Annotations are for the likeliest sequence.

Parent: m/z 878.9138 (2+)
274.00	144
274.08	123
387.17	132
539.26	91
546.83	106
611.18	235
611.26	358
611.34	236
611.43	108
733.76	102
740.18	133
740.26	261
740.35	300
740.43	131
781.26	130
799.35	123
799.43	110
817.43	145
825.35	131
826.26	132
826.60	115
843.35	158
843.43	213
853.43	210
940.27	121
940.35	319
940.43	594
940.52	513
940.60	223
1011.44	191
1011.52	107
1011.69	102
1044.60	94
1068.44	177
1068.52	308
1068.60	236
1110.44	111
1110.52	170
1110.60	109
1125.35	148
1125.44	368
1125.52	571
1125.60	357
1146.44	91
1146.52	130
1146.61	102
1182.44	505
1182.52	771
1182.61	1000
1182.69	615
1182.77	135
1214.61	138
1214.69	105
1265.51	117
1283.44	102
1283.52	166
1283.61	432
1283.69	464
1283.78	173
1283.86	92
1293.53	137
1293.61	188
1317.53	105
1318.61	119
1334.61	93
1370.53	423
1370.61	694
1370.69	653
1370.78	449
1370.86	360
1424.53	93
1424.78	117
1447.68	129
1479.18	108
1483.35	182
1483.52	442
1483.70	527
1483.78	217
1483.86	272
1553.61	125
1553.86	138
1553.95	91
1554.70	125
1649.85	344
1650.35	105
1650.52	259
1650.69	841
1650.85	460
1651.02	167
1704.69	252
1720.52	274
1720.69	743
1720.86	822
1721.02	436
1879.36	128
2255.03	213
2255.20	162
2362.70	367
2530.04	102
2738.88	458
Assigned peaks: {"y5": 611.26, "y6 +E": 740.35, "y7 +L": 853.43, "y8 +S": 940.43, "y9 +A": 1011.44, "y10 +G": 1068.52, "y11 +G": 1125.52, "y12 +G": 1182.61, "y13 +T": 1283.69, "y14 +S": 1370.61, "y15 +I": 1483.70, "b2 +SW": 274.00, "b3 +I": 387.17, "b9": 817.43, "b12 +SLE": 1146.52, "b13 +F": 1293.61, "b14 +M": 1424.78, "b15 +E": 1553.86, "y16-H2O++": 826.60, "b9-H2O": 799.35, "y13-H2O or a13": 1265.51}
Interpretation: SWISTGGGASLEFMEGK
Estimated probability: 99%
Formula: C77H117N19O26S
Mass error: -0.4 ppm
Bond coverage: 14 of 16
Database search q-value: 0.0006
From protein: Phosphoglycerate kinase (pgk, P62415)
Position in protein: 377-393
Measured neutral mass: 1755.813 Da
Specificity: one end was not made by the enzyme
Order not fixed by the main ion series: S1-W2, G16-K17

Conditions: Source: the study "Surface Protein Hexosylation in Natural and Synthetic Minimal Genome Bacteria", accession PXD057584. Species listed for the study: Mycoplasmoides genitalium G37 and Mycoplasma mycoides subsp. capri str. GM12. Experimental condition: strain: JCVI-Syn3A; material: membrane-enriched cell fraction; genotype: synthetic minimal genome; medium: SP4 medium with 3 mg/mL maltose; time: stationary phase; extract: trypsin/Lys-C digest, C18 cleanup. The proteins were cleaved with trypsin. Measured on LTQ Orbitrap Velos Pro. Fragments were measured at unit resolution, so match them within 0.5 m/z.